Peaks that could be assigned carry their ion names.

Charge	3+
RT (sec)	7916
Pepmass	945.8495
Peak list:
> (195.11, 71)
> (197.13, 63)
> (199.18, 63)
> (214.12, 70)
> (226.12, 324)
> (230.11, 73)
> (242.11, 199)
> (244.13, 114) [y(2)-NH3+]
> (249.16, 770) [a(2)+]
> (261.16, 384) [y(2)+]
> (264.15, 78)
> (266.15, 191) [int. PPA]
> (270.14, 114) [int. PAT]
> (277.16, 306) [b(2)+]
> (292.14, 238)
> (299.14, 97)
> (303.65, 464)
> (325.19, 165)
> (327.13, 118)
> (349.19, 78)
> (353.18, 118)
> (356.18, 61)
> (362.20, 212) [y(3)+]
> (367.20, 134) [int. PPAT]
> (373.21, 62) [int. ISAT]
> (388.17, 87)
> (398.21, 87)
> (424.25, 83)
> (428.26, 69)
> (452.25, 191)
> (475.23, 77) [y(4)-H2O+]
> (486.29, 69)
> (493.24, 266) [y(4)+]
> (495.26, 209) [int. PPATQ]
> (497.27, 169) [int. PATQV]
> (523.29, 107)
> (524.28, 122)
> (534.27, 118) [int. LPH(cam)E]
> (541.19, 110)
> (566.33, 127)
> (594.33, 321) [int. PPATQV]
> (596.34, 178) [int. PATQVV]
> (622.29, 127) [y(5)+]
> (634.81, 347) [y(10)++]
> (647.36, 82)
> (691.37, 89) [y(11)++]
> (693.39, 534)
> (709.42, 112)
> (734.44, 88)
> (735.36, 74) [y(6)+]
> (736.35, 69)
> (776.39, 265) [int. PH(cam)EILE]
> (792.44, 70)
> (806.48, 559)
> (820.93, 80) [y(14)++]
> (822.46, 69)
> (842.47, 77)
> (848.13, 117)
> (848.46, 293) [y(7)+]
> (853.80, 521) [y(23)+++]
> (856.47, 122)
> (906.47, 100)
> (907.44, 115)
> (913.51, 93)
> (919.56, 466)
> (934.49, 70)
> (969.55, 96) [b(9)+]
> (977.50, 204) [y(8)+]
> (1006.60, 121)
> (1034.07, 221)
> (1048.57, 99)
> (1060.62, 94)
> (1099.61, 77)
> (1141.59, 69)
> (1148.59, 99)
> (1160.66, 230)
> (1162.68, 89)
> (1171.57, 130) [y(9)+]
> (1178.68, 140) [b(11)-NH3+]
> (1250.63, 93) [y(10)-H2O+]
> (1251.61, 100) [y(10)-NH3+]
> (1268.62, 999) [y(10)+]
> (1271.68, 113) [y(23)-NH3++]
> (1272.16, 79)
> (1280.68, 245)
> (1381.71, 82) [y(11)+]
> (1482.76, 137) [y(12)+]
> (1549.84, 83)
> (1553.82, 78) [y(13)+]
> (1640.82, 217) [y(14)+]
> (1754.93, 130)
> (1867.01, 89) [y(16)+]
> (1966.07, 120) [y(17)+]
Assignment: YLPPATQVVLISATLPH(cam)EILEMTNK (highly likely)
Modified residues: carbamidomethylation on H17
Formula: C129H211N31O38S
Intensity explained: 51%
Backbone bonds with an ion: 16 of 24
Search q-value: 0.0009
Source protein: Eukaryotic initiation factor 4A-III (EIF4A3, P38919)
Taxon: Homo sapiens
Measured neutral mass: 2834.527 Da
Order taken from the database: Y1-L2, P3-V8, N24-K25

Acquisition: Organisms in this study: Caenorhabditis elegans and Homo sapiens. Digestion: trypsin. MS/MS on Q Exactive HF, fragmentation by HCD.